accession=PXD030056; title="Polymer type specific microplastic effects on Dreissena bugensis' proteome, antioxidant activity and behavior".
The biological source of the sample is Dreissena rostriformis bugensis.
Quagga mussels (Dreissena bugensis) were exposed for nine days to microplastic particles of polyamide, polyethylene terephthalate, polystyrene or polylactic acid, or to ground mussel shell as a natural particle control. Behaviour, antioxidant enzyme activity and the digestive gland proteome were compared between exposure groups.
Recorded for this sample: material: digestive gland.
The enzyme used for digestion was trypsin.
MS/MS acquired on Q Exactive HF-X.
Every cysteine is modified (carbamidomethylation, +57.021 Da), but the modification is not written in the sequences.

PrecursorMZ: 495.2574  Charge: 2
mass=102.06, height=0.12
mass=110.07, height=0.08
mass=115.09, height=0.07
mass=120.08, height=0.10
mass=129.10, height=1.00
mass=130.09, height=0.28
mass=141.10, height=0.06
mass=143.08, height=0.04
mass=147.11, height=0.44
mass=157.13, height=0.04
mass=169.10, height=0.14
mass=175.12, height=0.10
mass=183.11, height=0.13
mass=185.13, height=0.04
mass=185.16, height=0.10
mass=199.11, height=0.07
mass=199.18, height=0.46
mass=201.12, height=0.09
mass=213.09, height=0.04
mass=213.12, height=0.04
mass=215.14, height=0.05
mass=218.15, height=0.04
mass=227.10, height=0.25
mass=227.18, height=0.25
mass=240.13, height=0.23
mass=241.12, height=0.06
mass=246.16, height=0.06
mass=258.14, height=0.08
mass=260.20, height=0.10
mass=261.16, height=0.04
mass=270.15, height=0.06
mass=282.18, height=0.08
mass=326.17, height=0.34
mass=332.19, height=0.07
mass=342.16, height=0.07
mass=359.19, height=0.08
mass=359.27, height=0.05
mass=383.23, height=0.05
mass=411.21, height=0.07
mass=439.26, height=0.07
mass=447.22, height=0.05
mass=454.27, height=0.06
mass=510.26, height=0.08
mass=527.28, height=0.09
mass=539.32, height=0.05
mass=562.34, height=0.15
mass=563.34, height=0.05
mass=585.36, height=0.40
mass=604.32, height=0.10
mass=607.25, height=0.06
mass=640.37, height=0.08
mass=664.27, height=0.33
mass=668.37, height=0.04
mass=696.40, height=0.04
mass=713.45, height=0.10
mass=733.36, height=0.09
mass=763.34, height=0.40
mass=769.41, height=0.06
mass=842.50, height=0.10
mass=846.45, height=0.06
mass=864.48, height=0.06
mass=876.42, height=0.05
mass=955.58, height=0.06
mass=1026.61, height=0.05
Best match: LLVGCDNAK
Probability: 99%
Calculated monoisotopic mass: 988.5012 Da | Precursor error: -0.9 ppm | Bonds covered: 8 of 8 | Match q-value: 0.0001
Matched peaks:
m/z 129.10: y1-H2O
m/z 199.18: a2
m/z 147.11: y1
m/z 763.34: y7
m/z 664.27: y6
m/z 130.09: y1-NH3
m/z 227.18: b2
m/z 201.12: y2-NH3
m/z 332.19: y3
m/z 607.25: y5
m/z 876.42: y8
m/z 447.22: y4
m/z 218.15: y2